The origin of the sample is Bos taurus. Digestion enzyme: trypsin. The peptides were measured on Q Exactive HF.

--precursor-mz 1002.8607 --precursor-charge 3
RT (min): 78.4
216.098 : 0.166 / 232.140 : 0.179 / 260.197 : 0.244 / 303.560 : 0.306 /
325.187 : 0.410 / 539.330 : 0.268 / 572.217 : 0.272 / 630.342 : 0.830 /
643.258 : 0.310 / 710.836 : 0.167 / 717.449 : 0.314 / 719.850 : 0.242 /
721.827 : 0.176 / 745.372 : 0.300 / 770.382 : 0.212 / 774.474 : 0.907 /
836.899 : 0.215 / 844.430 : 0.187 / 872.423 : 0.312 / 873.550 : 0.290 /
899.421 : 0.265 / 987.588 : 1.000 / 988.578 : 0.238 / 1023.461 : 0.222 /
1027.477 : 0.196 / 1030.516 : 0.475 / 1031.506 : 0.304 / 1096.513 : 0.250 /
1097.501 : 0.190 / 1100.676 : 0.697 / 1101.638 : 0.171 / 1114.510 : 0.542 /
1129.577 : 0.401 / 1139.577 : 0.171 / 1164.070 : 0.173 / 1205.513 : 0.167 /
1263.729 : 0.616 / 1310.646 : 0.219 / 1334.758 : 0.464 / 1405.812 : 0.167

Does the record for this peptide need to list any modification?
None to report.

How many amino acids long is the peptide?
The peptide has 27 residues.

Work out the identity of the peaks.
ion	m/z
y2 +IK	260.197
y7	717.449
y8 +G	774.474
y9 +V	873.550
y10 +N	987.588
y11 +I	1100.676
y12 +Y	1263.729
y13 +A	1334.758
y14 +A	1405.812
b6	770.382
b7 +E	899.421
b8 +Q	1027.477
b9 +S	1114.510
b11 +PV	1310.646
b12²⁺ +Q	719.850
b14²⁺ +YA	836.899
b15²⁺ +A	872.423
b9-H2O	1096.513
b9-NH3	1097.501
b12-H2O²⁺	710.836
int(QS)	216.098
int(PVQ)	325.187

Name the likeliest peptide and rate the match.
YLHENLEQSPVQYAAYINVGGITSVIK, 0.99